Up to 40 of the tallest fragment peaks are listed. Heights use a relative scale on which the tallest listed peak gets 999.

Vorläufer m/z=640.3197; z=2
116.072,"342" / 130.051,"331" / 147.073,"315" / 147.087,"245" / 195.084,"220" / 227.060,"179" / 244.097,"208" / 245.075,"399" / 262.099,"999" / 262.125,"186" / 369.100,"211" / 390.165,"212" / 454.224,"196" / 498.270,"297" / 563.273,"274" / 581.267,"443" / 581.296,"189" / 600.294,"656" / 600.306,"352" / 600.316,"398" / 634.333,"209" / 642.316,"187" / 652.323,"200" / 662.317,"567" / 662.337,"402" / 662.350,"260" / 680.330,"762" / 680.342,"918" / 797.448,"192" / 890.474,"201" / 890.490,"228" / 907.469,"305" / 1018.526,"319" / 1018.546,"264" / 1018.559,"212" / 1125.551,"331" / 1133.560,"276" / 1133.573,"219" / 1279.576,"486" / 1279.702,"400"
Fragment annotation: 262.099 = y2; 390.165 = y4; 600.294 = y6; 581.267 = b6; 680.342 = b7; 890.474 = b9; 1018.526 = b11; 1133.560 = b12; 130.051 = y1-NH3; 244.097 = y2-H2O; 245.075 = y2-NH3; 662.317 = b7-H2O
Peptide call: LDGHGTVPLGADQ
Probability: 0.90
Theoretical neutral mass: 1278.6204 Da | Mass error: +3.4 ppm | Explained intensity: 41% | Bond coverage: 5 of 12 | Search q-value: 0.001 | Observed mass: 1278.625 Da | Order taken from the database: L1-T6, P8-L9, G10-A11

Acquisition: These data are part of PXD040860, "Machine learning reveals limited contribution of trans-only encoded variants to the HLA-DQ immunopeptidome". Species of origin: Homo sapiens. Recorded for this sample: run type: fraction series; strain: IHW09090; material: HLA-homozygous B lymphoblastoid cells; medium: RPMI with 15% fetal bovine serum and sodium pyruvate; extract: HLA-DQ-bound peptides (SPVL3 antibody affinity eluate); fraction: RP-HPLC fraction 17. There was no protease digestion in this experiment. Instrument | TripleTOF 5600.